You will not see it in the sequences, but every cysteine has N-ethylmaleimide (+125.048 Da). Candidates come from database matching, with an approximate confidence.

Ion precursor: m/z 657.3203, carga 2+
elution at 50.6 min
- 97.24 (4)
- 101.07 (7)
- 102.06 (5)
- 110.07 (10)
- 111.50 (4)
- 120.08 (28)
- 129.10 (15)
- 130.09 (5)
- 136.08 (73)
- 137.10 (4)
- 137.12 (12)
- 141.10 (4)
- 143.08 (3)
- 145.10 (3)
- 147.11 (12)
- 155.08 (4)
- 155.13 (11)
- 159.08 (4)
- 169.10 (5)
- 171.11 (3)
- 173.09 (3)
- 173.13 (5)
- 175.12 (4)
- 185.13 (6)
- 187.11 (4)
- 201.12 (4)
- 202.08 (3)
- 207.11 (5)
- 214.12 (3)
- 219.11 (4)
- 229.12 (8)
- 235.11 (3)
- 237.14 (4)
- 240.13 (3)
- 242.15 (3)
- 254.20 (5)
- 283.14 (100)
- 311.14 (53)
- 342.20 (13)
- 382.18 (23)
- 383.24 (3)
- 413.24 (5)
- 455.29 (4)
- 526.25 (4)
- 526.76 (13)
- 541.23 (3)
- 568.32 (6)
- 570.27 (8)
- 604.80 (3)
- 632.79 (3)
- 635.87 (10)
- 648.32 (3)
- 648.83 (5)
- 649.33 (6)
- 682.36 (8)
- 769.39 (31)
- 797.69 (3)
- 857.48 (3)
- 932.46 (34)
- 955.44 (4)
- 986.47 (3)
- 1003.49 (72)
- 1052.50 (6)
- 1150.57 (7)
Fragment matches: y_1 155.13 | y_2 254.20 | y_3 383.24 | y_5 568.32 | y_6 682.36 | y_7 769.39 | y_8 932.46 | y_9 1003.49 | y_10 1150.57 | b_2 311.14 | b_3 382.18 | y_1-H2O 137.12 | y_9-NH3 986.47 | a_2 283.14 | int. EV-CO 201.12 | int. SN 202.08 | int. AY-CO 207.11 | int. FA 219.11 | int. EV 229.12 | int. AY 235.11 | Q immonium 101.07 | E immonium 102.06 | F immonium 120.08 | Y immonium 136.08
Assignment: YFAYSNGQEVK(+8) (prob. 99%)
Modified residues: a heavy SILAC label on K11; Elemental formula: C54[13C]6H84N12[15N]2O19; Monoisotopic mass: 1312.6179 Da; Precursor error: +6.2 ppm; Bond coverage: 9 of 10; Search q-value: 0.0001; Protein match: Eukaryotic translation initiation factor 2A (eIF2A, Q9VNX8); Protein positions: 57-67; Species: Drosophila melanogaster; Measured neutral mass: 1312.626 Da; Stretches of unproven order: G7-Q8

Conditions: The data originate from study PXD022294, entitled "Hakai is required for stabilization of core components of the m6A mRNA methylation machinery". Source organism: Drosophila melanogaster. Sample details: strain: S2R+; material: cells; silac mix: Hakai knockdown (heavy) vs lacZ control knockdown (light), forward. Enzymatic digestion was performed using trypsin. Spectra were acquired by HCD fragmentation; the instrument was Q Exactive Plus.